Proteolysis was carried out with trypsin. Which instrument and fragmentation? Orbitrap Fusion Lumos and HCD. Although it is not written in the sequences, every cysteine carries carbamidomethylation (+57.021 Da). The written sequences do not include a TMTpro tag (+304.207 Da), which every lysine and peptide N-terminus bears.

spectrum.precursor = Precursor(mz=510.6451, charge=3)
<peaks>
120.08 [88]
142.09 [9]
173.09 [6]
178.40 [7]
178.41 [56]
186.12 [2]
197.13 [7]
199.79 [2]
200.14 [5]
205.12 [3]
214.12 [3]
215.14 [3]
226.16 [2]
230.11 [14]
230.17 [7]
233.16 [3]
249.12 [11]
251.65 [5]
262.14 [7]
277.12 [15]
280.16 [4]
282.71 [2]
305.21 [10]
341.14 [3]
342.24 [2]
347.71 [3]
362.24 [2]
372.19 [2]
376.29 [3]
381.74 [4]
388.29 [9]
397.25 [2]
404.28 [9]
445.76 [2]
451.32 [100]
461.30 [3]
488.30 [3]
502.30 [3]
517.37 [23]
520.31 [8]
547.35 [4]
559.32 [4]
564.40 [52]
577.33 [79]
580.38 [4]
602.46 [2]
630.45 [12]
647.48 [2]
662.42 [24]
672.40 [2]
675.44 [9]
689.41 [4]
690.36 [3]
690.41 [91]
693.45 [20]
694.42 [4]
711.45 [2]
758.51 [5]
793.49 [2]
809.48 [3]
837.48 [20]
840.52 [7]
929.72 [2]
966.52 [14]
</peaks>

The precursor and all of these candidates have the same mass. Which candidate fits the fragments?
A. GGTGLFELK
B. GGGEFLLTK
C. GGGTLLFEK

A (GGTGLFELK).

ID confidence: 0.99
Fragment annotation: 120.08 F immonium; 226.16 y1^2; 249.12 FE-CO internal; 277.12 FE internal; 282.71 y2^2; 305.21 whole tag; 362.24 b1; 451.32 y1; 502.30 b3-H2O; 520.31 b3; 559.32 b4-H2O; 564.40 y2; 577.33 b4; 662.42 a5; 672.40 b5-H2O; 675.44 y3-H2O; 690.41 b5; 693.45 y3; 809.48 a6; 837.48 b6; 840.52 y4; 966.52 b7